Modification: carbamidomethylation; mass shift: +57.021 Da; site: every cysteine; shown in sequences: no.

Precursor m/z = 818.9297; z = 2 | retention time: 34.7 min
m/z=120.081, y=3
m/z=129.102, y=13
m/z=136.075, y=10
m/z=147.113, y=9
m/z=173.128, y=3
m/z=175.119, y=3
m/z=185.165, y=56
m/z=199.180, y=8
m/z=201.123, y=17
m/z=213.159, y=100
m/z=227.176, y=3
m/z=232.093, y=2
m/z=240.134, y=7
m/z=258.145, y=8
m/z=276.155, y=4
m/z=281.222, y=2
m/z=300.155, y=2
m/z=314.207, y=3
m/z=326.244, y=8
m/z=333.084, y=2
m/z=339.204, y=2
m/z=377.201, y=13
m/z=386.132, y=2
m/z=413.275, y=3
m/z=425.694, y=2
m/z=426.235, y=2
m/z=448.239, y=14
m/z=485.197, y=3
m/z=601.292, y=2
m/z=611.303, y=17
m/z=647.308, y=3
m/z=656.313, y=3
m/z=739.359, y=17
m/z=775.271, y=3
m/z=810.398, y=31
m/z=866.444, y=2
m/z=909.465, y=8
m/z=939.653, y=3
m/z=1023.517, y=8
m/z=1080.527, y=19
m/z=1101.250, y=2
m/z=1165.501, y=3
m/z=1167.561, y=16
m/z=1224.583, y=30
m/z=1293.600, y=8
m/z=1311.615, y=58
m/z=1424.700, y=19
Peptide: VLISGSGNVAQYATEK
P(correct): 99%
Runners-up: none
Mods: none | Elemental formula: C71H117N19O25 | Order taken from the database: V1-L2
Peak assignments: b(2) 213.159 | y(13) 1311.615 | a(2) 185.165 | y(7) 810.398 | y(12) 1224.583 | y(14) 1424.700 | y(10) 1080.527 | int IS 201.123 | y(6) 739.359 | y(5) 611.303 | y(11) 1167.561 | y(4) 448.239 | y(3) 377.201 | y(1)-H2O 129.102 | imm(Y) 136.075 | y(1) 147.113 | b(3) 326.244 | y(9) 1023.517 | y(13)-H2O 1293.600 | int LI-CO 199.180 | y(2)-H2O 258.145 | y(8) 909.465 | y(2) 276.155 | int LIS 314.207 | y(13)++ 656.313 | y(13)-H2O++ 647.308 | int LI 227.176 | int IS-CO 173.128 | b(4) 413.275 | int SGS 232.093

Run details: Protease: trypsin. Mass spectrometer used: Q Exactive HF.